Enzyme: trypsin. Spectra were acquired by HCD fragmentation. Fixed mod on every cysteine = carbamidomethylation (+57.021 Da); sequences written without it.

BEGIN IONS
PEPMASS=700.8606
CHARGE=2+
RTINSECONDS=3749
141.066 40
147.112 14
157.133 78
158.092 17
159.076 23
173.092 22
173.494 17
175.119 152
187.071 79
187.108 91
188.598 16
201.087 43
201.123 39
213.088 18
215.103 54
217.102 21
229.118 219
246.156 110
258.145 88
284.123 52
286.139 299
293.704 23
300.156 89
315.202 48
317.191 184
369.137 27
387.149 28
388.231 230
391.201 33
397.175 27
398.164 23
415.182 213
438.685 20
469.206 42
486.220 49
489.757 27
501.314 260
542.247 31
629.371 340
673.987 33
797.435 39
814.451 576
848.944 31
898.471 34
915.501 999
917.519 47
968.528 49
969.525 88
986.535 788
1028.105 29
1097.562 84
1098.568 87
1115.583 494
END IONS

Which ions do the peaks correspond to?
175.12: y1
246.16: y2
317.19: y3
388.23: y4
501.31: y5
629.37: y6
814.45: y8
915.50: y9
986.54: y10
1115.58: y11
187.07: b2
286.14: b3
415.18: b4
486.22: b5
158.09: y1-NH3
898.47: y9-NH3
968.53: y10-H2O
1097.56: y11-H2O
397.18: b4-H2O
159.08: a2
258.15: a3
173.09: AT internal
187.11: DV-CO internal
201.09: EA internal
201.12: VE-CO internal
215.10: DV internal
229.12: VE internal
300.16: VEA internal
1098.57: y11-H2O isotope

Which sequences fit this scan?
ADVEATNAQLAAAR (confidence 99%)

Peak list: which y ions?
y1, y2, y3, y4, y5, y6, y8, y9, y10 and y11.

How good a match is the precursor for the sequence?
The theoretical value, m/z 700.8601, yields a relative error of +0.8 ppm.

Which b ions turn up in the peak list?
b2, b3, b4 and b5.

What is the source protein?
Outer membrane protein (B9G79_04065, A0A1Z3ND76, Bdellovibrio bacteriovorus), residues 276 to 289.